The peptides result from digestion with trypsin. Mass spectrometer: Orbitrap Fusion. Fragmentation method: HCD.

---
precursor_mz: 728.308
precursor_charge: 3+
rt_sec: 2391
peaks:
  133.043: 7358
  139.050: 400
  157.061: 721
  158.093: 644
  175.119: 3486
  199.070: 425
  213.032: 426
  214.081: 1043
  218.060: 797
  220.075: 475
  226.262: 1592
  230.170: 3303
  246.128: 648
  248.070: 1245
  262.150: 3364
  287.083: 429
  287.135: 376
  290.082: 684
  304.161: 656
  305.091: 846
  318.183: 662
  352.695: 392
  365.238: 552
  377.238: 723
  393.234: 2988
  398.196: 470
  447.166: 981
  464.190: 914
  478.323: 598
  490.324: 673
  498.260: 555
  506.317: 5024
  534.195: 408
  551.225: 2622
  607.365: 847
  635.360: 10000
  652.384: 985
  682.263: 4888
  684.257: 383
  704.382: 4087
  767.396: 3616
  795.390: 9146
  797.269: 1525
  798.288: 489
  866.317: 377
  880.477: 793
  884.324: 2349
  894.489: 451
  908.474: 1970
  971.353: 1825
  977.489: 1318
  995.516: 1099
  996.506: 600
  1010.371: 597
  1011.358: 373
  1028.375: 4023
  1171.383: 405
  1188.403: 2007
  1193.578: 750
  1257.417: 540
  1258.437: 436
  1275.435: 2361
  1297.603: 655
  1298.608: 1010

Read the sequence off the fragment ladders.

The precursor sits at m/z 728.308 with charge 3+, so the neutral mass is 2181.902 Da.

y series read C-terminus first; origin at water plus a proton (19.018):
y1 175.119: +156.101 = R
y2 304.161: +129.042 = E
y3 464.190: +160.029 = C(+57.02)
y4 551.225: +87.035 = S
y5 682.263: +131.038 = M
y7 884.324: +202.061 = a gap consistent with A + M, or D + S
y8 971.353: +87.029 = S
y9 1028.375: +57.022 = G
y10 1188.403: +160.028 = C(+57.02)
y11 1275.435: +87.032 = S
From the last y ion up to MH+: 907.47 = an unresolved gap

The b series goes from the N-terminus, and its starting value is a proton (1.007):
b1 393.234: +392.227 = Y with the terminal +229.16
b2 506.317: +113.083 = L/I
b3 635.360: +129.043 = E
b4 795.390: +160.030 = C(+57.02)
b5 908.474: +113.084 = L/I
b6 995.516: +87.042 = S

The steps fix [+229.1629]-YLEC[+57.0215]LSC[+57.0215]GS{202.061}MSC[+57.0215]ER, where a mass stands for residues that they leave open. L is written for L/I.

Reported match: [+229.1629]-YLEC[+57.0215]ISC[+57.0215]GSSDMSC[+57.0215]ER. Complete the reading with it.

202.061: SD, 202.059 by calculation
Whole peptide: calculated 2181.900 Da, measured 2181.902.

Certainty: 0.99
Labelled peaks:
175.119 → y1
304.161 → y2
464.190 → y3
551.225 → y4
682.263 → y5
884.324 → y7
971.353 → y8
1028.375 → y9
1188.403 → y10
1275.435 → y11
393.234 → b1
506.317 → b2
635.360 → b3
795.390 → b4
908.474 → b5
995.516 → b6
158.093 → y1-NH3
287.135 → y2-NH3
447.166 → y3-NH3
534.195 → y4-NH3
866.317 → y7-H2O
1010.371 → y9-H2O
1011.358 → y9-NH3
1171.383 → y10-NH3
1257.417 → y11-H2O
977.489 → b6-H2O
365.238 → a1
478.323 → a2
607.365 → a3
767.396 → a4
880.477 → a5
218.060 → int(C[+57.0215]G)
220.075 → int(SC[+57.0215]-CO)
248.070 → int(SC[+57.0215])
287.083 → int(SC[+57.0215]G-H2O)
290.082 → int(EC[+57.0215])
305.091 → int(SC[+57.0215]G)
133.043 → Imm-C(cam)
230.170 → cleaved tag